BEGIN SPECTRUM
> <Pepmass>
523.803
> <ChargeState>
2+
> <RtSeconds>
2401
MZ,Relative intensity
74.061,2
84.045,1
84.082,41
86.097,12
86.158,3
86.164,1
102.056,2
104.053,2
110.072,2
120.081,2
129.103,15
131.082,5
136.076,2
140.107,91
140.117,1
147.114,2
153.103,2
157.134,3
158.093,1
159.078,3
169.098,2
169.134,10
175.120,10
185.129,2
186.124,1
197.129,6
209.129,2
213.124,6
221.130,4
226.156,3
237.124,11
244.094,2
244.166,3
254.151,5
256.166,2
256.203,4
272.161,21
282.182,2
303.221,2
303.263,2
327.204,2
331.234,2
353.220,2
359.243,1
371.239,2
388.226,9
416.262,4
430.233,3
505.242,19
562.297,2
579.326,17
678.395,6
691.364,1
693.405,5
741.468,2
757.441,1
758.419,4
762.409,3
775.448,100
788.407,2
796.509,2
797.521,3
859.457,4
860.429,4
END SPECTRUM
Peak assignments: imm Y = 136.076 | y1-NH3 = 158.093 | y1 = 175.120 | a2 = 244.166 | b2-H2O = 254.151 | b2 = 272.161 | y2 = 359.243 | y6²⁺ = 388.226 | y3 = 416.262 | y4-NH3 = 562.297 | y4 = 579.326 | y5 = 678.395 | y6-NH3 = 758.419 | y6 = 775.448
Sequence: SK[+56.0262]PVYGK[+56.0262]R
Est. probability: 0.90
Modifications: propionylation on K2 and propionylation on K7
Formula: C48H79N13O13
Protein match: Kynurenine--oxoglutarate transaminase 3 (KYAT3, Q6YP21)
Protein's organism: Homo sapiens

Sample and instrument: The material is from Homo sapiens. Conditions of this sample: strain: U2OS; material: cells (histone gel bands from total extract). Protein cleavage by trypsin. The mass spectrometer used was Q Exactive HF, with HCD as the fragmentation method.